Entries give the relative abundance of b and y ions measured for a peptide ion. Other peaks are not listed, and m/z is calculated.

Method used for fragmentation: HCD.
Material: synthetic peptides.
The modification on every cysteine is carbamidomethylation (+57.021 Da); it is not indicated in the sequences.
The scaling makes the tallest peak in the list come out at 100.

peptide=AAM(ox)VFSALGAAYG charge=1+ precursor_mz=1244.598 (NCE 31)
290.1169,100.0 (b3)
389.1853,47.0 (b4)
536.2537,37.0 (b5)
623.2858,29.0 (b6)
694.3229,41.0 (b7)
807.4069,30.0 (b8)
864.4284,33.0 (b9)
935.4655,34.0 (b10)

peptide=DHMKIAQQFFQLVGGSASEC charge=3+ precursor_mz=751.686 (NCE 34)
179.0485,100.0 (y1)
253.0931,17.0 (b2)
308.0911,9.0 (y2)
384.1336,11.0 (b3)
395.1231,10.0 (y3)
466.1602,3.0 (y4)
476.7371,5.0 (b8^2+)
512.2286,3.0 (b4)
550.2713,12.0 (b9^2+)
623.8055,12.0 (b10^2+)
625.3126,7.0 (b5)
667.2352,4.0 (y7)
687.8348,38.0 (b11^2+)
696.3497,7.0 (b6)
744.3768,17.0 (b12^2+)
793.9110,2.0 (b13^2+)
824.4083,7.0 (b7)
952.4669,5.0 (b8)
1099.5353,4.0 (b9)
1246.6038,6.0 (b10)
1374.6624,4.0 (b11)
1487.7463,3.0 (b12)

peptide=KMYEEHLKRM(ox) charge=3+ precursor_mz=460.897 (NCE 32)
166.0532,12.0 (y1)
260.1427,5.0 (b2)
282.1703,3.0 (y4^2+)
322.1544,11.0 (y2)
350.6998,21.0 (y5^2+)
409.6787,5.0 (b6^2+)
415.2211,15.0 (y6^2+)
450.2493,36.0 (y3)
479.7424,20.0 (y7^2+)
530.2682,16.0 (b8^2+)
561.2740,81.0 (y8^2+)
563.3334,46.0 (y4)
626.7943,100.0 (y9^2+)
681.2913,9.0 (b5)
700.3923,22.0 (y5)
818.3502,7.0 (b6)
829.4349,17.0 (y6)
931.4342,3.0 (b7)
958.4775,12.0 (y7)

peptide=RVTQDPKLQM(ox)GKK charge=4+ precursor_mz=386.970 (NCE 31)
147.1128,12.0 (y1)
240.1360,1.0 (y4^2+)
243.1452,2.0 (b4^2+)
256.1768,29.0 (b2)
275.2078,2.0 (y2)
315.8565,76.0 (y8^3+)
332.2292,10.0 (y3)
357.2245,31.0 (b3)
360.7073,11.0 (y6^2+)
424.7548,20.0 (y7^2+)
469.7745,3.0 (b8^2+)
473.2811,52.0 (y8^2+)
479.2646,6.0 (y4)
485.2831,21.0 (b4)
530.7946,2.0 (y9^2+)
600.3100,100.0 (b5)
607.3232,5.0 (y5)
697.3628,1.0 (b6)
720.4073,12.0 (y6)
848.5023,3.0 (y7)

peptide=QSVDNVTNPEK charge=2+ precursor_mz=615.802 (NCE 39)
147.1128,24.0 (y1)
216.0979,15.0 (b2)
276.1554,13.0 (y2)
315.1663,5.0 (b3)
373.2082,100.0 (y3)
430.1932,2.0 (b4)
487.2511,19.0 (y4)
588.2988,24.0 (y5)
687.3672,9.0 (y6)
801.4101,7.0 (y7)
916.4371,10.0 (y8)
1015.5055,5.0 (y9)
1102.5375,2.0 (y10)

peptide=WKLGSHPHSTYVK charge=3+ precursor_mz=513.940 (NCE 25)
147.1128,7.0 (y1)
315.1815,8.0 (b2)
355.1927,2.0 (b6^2+)
416.2216,23.0 (y7^2+)
428.2656,3.0 (b3)
556.7778,17.0 (y10^2+)
597.3243,3.0 (y5)
613.3198,100.0 (y11^2+)
647.8200,23.0 (b11^2+)
677.3673,22.0 (y12^2+)
697.3542,10.0 (b12^2+)
709.3780,8.0 (b6)
734.3832,2.0 (y6)
831.4359,8.0 (y7)

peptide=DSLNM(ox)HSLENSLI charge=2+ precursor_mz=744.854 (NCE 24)
132.1019,5.5 (y1)
203.0663,2.2 (b2)
245.1860,17.6 (y2)
316.1503,1.1 (b3)
332.2180,3.3 (y3)
430.1932,2.2 (b4)
446.2609,2.2 (y4)
522.2267,7.7 (b9^2+)
575.3035,1.1 (y5)
577.2286,1.1 (b5)
579.2482,23.1 (b10^2+)
622.7642,100.0 (b11^2+)
679.3063,18.7 (b12^2+)
801.3196,2.2 (b7)
914.4036,7.7 (b8)
1043.4463,16.5 (b9)
1157.4891,11.0 (b10)
1173.5569,2.2 (y10)
1244.5212,16.5 (b11)
1357.6052,3.3 (b12)

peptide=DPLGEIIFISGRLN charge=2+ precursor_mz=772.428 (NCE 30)
133.0608,5.0 (y1)
213.0870,33.0 (b2)
246.1448,3.0 (y2)
326.1711,30.0 (b3)
383.1925,27.0 (b4)
402.2459,2.0 (y3)
459.2674,17.0 (y4)
460.2716,2.0 (y8^2+)
512.2351,82.0 (b5)
546.2994,55.0 (y5)
625.3192,62.0 (b6)
649.8588,4.0 (b12^2+)
659.3835,38.0 (y6)
714.9141,3.0 (y13^2+)
738.4033,28.0 (b7)
806.4519,96.0 (y7)
885.4716,15.0 (b8)
919.5359,100.0 (y8)
998.5557,5.0 (b9)
1032.6200,55.0 (y9)
1161.6626,21.0 (y10)
1218.6841,66.0 (y11)
1331.7682,11.0 (y12)

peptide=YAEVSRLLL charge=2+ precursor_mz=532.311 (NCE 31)
132.1019,9.0 (y1)
235.1077,45.0 (b2)
245.1860,7.0 (y2)
353.6796,5.0 (b6^2+)
364.1503,13.0 (b3)
514.3712,4.0 (y4)
601.4032,49.0 (y5)
700.4716,46.0 (y6)
706.3519,10.0 (b6)
819.4359,13.0 (b7)
829.5142,100.0 (y7)
900.5513,58.0 (y8)
932.5200,7.0 (b8)

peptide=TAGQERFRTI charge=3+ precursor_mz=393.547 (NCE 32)
132.1019,5.0 (y1)
173.0921,8.0 (b2)
233.1496,4.0 (y2)
346.7137,7.0 (y5^2+)
389.2507,3.0 (y3)
411.2350,2.0 (y6^2+)
473.7463,3.0 (b8^2+)
475.2643,5.0 (y7^2+)
503.7751,100.0 (y8^2+)
536.3191,8.0 (y4)
539.2936,97.0 (y9^2+)

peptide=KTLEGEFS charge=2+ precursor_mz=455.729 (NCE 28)
106.0499,62.0 (y1)
230.1499,3.0 (b2)
253.1183,40.0 (y2)
343.2340,5.0 (b3)
472.2766,11.0 (b4)
529.2980,7.0 (b5)
658.3406,100.0 (b6)
805.4091,39.0 (b7)

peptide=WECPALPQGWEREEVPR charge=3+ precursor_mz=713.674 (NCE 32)
175.1190,2.0 (y1)
272.1717,3.0 (y2)
316.1292,18.0 (b2)
371.2401,4.0 (y3)
476.1598,10.0 (b3)
500.2827,2.0 (y4)
579.2885,2.0 (y9^2+)
691.8442,44.0 (y11^2+)
748.3862,8.0 (y12^2+)
783.9048,11.0 (y13^2+)
785.4265,2.0 (y6)
832.4312,100.0 (y14^2+)
912.4465,44.0 (y15^2+)
976.9678,12.0 (y16^2+)

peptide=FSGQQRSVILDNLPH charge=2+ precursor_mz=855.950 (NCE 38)
156.0768,87.0 (y1)
253.1295,100.0 (y2)
366.2136,3.0 (y3)
396.1934,2.0 (b7^2+)
420.1878,2.0 (b4)
445.7276,3.0 (b8^2+)
480.2565,2.0 (y4)
502.2696,2.0 (b9^2+)
548.2463,2.0 (b5)
595.2834,1.0 (y5)
616.3251,2.0 (b11^2+)
704.3475,5.0 (b6)
791.3795,3.0 (b7)
890.4479,11.0 (b8)
1003.5320,12.0 (b9)
1116.6160,4.0 (b10)
1231.6429,53.0 (b11)
1345.6859,32.0 (b12)
1458.7699,7.0 (b13)

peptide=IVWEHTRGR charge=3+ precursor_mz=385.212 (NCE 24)
213.1598,4.0 (b2)
313.6777,5.0 (y5^2+)
378.1990,5.0 (y6^2+)
471.2386,100.0 (y7^2+)
520.7728,35.0 (y8^2+)